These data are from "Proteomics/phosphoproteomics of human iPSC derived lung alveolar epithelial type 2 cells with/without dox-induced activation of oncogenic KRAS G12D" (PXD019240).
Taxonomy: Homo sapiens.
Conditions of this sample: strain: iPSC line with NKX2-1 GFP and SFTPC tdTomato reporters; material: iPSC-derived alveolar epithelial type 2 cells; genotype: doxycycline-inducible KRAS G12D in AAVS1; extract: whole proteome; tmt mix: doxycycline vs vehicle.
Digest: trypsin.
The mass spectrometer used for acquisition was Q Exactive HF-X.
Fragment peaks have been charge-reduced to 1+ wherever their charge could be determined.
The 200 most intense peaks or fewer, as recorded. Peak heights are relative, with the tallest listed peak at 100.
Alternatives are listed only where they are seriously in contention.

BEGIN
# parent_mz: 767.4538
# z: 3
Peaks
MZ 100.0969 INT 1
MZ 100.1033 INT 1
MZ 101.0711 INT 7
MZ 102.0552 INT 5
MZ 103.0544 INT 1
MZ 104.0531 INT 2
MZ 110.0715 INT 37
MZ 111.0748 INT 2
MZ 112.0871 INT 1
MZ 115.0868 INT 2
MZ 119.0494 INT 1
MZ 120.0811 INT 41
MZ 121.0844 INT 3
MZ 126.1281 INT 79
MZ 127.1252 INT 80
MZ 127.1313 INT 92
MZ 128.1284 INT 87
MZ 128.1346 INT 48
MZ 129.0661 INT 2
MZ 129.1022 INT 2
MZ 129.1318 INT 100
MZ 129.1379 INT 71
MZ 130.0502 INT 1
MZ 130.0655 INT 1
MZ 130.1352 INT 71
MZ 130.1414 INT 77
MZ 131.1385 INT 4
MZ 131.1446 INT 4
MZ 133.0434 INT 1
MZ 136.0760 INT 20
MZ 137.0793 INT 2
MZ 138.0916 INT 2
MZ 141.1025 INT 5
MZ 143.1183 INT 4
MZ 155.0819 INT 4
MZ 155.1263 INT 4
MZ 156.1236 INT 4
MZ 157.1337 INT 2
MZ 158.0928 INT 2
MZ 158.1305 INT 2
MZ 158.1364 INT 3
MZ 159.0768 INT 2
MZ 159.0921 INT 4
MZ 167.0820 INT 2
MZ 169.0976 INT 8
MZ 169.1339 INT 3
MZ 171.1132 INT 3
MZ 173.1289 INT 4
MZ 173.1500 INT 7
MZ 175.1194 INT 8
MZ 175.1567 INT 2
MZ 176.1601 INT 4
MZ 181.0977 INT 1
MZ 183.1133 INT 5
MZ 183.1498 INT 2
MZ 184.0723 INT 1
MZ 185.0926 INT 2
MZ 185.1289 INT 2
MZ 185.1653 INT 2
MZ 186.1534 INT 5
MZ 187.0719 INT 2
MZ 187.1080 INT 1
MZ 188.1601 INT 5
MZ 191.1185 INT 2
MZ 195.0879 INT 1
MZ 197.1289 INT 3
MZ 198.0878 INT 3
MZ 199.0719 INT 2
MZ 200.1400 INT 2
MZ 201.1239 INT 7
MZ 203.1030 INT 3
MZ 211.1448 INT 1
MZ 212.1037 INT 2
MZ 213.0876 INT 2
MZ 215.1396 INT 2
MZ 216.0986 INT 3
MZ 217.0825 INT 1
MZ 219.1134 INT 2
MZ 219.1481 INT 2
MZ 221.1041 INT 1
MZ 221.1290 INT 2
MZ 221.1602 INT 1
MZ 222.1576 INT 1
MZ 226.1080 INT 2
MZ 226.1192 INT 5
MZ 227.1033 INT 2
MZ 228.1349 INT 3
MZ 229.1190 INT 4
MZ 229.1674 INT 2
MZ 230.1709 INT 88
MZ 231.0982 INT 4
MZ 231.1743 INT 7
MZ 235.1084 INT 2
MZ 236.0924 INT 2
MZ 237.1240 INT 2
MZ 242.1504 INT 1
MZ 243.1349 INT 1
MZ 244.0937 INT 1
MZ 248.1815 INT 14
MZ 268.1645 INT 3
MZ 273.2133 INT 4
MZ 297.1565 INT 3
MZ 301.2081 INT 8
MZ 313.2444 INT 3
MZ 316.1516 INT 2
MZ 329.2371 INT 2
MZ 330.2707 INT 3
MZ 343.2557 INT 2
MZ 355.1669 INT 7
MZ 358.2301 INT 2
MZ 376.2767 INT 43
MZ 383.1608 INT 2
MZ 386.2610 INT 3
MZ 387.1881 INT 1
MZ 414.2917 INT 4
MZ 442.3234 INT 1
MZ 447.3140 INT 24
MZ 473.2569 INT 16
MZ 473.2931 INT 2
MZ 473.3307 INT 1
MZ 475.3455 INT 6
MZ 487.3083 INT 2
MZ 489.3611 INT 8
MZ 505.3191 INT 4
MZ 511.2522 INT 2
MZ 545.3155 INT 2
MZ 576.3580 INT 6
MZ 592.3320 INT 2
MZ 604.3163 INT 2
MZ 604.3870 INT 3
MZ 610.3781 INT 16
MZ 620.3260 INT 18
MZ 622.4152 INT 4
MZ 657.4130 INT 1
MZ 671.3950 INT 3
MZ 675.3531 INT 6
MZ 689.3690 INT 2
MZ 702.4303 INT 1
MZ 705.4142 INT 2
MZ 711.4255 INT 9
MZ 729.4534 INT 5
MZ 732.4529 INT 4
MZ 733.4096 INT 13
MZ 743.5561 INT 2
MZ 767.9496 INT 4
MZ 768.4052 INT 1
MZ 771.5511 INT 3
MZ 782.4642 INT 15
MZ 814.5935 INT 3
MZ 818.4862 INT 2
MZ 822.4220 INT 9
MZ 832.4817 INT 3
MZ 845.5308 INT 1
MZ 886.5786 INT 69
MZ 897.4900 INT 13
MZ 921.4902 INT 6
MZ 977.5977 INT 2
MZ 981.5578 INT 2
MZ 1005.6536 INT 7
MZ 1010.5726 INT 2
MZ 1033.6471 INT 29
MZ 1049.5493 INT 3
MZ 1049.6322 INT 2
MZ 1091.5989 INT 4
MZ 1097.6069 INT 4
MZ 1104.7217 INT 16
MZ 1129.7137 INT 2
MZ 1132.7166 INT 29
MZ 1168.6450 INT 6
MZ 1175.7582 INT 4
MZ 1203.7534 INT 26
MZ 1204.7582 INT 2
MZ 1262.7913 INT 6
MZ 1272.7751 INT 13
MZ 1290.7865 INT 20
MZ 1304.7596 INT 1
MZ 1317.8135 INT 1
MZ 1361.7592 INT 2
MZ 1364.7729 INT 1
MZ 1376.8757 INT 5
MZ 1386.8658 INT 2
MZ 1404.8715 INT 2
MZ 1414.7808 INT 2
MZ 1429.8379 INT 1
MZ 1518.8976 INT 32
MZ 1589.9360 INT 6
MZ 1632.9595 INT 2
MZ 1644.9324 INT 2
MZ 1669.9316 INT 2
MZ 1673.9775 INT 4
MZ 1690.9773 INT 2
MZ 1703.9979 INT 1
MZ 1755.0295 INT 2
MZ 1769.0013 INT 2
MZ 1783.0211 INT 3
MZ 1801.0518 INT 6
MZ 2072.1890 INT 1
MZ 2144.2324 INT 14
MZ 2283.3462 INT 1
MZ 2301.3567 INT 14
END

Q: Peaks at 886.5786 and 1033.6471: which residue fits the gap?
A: That is a gap of 147.0685, so it matches phenylalanine (F) (residue mass 147.0684).

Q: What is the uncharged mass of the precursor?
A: Taking the proton mass 1.00728 off the m/z and then multiplying by 3 gives 2299.340 Da.

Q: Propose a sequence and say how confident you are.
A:
  [TMT6plex]-ALK[TMT6plex]DFVASIDATYAK[TMT6plex]: confident, 99%

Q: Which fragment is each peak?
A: 129.1318 (reporter), 127.1313 (reporter), 230.1709 (tag ion), 128.1284 (reporter), 127.1252 (reporter), 126.1281 (reporter), 130.1414 (reporter), 130.1352 (reporter), 129.1379 (reporter), 886.5786 (b4), 128.1346 (reporter), 376.2767 (y1), 120.0811 (imm. F), 1518.8976 (b10), 1033.6471 (b5), 1132.7166 (b6), 1203.7534 (b7), 447.3140 (y2), 1290.7865 (b8), 136.0760 (imm. Y), 1104.7217 (a6), 610.3781 (y3), 782.4642 (y5), 1272.7751 (b8-H2O), 897.4900 (y6), 711.4255 (y4), 301.2081 (b1), 201.1239 (internal-SI), 1005.6536 (a5), 231.1743 (tag ion isotope), 1168.6450 (y9), 1589.9360 (b11), 1262.7913 (a8), 183.1133 (internal-SI-H2O), 143.1183 (internal-VA-CO), 173.1289 (internal-SI-CO), 229.1190 (internal-ID), 1097.6069 (y8), 131.1385 (reporter), 131.1446 (reporter), 414.2917 (b2), 1175.7582 (a7), 273.2133 (a1), 771.5511 (b3), 171.1132 (internal-VA), 121.0844 (imm. F isotope), 1010.5726 (y7), 159.0768 (internal-AS), 1690.9773 (b12), 473.2931 (internal-K[TMT6plex]D), 1204.7582 (b7 isotope), 235.1084 (internal-YA), 1414.7808 (y11), 187.0719 (internal-DA), 137.0793 (imm. Y isotope), 743.5561 (a3), 316.1516 (internal-SID), 387.1881 (internal-ASID)

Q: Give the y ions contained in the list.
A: y1, y2, y3, y4, y5, y6, y7, y8, y9 and y11.

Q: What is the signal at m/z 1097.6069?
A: The m/z 1097.6069 peak is y8, meaning the last 8 residues (SIDATYAK), charge 1+.

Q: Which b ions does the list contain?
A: b1, b2, b3, b4, b5, b6, b7, b8, b10, b11 and b12.